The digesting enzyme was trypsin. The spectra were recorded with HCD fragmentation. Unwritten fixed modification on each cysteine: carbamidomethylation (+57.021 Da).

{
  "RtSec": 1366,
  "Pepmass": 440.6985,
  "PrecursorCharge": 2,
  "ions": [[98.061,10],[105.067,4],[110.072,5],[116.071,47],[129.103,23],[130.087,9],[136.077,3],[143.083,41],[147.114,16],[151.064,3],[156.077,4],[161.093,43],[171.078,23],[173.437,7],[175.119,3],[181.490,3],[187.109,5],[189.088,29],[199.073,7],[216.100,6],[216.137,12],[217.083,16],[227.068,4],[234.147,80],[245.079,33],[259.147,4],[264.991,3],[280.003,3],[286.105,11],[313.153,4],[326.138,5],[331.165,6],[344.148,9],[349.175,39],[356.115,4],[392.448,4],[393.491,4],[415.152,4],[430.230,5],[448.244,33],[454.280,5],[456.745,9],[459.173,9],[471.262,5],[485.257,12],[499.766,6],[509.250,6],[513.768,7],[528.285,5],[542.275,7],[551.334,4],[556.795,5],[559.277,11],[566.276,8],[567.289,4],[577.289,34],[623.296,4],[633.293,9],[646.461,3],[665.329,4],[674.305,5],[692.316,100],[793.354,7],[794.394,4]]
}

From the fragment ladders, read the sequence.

A precursor at m/z 440.6985 with charge 2+ means a neutral mass of 879.382 Da.

The y series is read from the C-terminus and starts from water plus a proton (19.018):
y1 147.114: +128.096 = K
y2 234.147: +87.033 = S
y3 349.175: +115.028 = D
y4 448.244: +99.069 = V
y5 577.289: +129.045 = E
y6 692.316: +115.027 = D
What remains between the final y ion and the whole peptide (MH+)? 188.07 = a gap consistent with G + M, or S + T

The steps fix [gap 188.07]DEVDSK, where a mass stands for residues that they leave open.

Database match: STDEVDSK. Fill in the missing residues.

188.07: ST, 188.080 by calculation
Calculated mass 879.382 Da; observed 879.382 Da.

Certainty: firm
Peak annotations: y1-H2O = 129.10; y1-NH3 = 130.09; y1 = 147.11; a2 = 161.09; b2-H2O = 171.08; b2 = 189.09; internal-TD-H2O = 199.07; y2-H2O = 216.14; internal-TD = 217.08; internal-DE-H2O = 227.07; y2 = 234.15; internal-DE = 245.08; b3-H2O = 286.11; internal-DEV-H2O = 326.14; y3-H2O = 331.17; internal-DEV = 344.15; y3 = 349.18; b4-H2O = 415.15; y4-H2O = 430.23; y4 = 448.24; internal-DEVD = 459.17; y5-H2O = 559.28; y5 = 577.29; y6-H2O = 674.31; y6 = 692.32